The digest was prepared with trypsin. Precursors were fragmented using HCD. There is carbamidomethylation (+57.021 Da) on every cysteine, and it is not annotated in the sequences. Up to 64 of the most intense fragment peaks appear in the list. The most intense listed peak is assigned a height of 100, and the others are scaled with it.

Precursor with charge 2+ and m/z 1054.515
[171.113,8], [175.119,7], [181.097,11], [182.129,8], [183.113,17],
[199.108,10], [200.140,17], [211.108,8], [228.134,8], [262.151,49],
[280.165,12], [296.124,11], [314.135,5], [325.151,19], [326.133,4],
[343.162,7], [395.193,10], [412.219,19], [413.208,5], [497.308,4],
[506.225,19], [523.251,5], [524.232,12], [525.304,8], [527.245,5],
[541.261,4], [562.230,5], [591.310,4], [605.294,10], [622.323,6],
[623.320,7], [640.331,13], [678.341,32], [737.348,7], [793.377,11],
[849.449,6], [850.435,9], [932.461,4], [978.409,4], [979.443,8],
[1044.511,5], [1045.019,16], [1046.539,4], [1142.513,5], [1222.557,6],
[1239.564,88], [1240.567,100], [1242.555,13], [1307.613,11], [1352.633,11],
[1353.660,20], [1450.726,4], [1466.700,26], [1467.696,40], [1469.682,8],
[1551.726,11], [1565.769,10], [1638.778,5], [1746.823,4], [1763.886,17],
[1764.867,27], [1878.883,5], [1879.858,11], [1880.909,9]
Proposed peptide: VEQLSPFPYDLVQQECR
Assignment confidence: 0.85
Mods: only the fixed ones
Formula: C93H142N24O30S
Neutral mass: 2107.015 Da
Peak assignments:
y1 +R 175.119
y7 932.461
y10 +PYD 1307.613
y12 +PF 1551.726
b2-18 211.108
b9-17 1044.511